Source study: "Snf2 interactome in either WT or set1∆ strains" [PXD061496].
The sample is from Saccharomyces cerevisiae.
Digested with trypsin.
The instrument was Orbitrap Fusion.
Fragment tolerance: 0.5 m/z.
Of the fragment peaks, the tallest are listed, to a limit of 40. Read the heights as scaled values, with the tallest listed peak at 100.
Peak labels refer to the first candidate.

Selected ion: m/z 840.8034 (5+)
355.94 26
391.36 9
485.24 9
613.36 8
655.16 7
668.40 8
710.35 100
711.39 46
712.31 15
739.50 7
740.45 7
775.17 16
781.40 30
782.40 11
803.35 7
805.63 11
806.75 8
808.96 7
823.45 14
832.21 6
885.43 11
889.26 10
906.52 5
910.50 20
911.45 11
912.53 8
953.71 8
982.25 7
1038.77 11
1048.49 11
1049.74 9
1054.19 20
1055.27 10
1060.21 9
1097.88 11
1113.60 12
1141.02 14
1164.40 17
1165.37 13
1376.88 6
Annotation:
  710.35 y5
  711.39 y5 isotope
  781.40 y6
  355.94 y5++
  1054.19 y18++
  910.50 y7
  1164.40 b32+++
  1097.88 b30+++
  782.40 y6 isotope
  911.45 y7 isotope
  885.43 b24+++
  889.26 y15++
  485.24 y3
  1060.21 b29+++
  391.36 y6++
  613.36 y4
  953.71 y16++ or y25+++
  808.96 b22+++
  832.21 y14++
  1376.88 b25++
ID: N[Deamidated]PFNKPNIETGENHN[Deamidated]GQSISNENDVKPISIEAPQFYR
How sure: doubtful, 20%
Alternative assignments: NPFN[Deamidated]KPNIETGENHN[Deamidated]GQSISNENDVKPISIEAPQFYR (doubtful, 10%); NPFNKPN[Deamidated]IETGENHN[Deamidated]GQSISNENDVKPISIEAPQFYR (doubtful, 10%)
The fragments leave the site open.
Precursor neutral mass: 4198.981 Da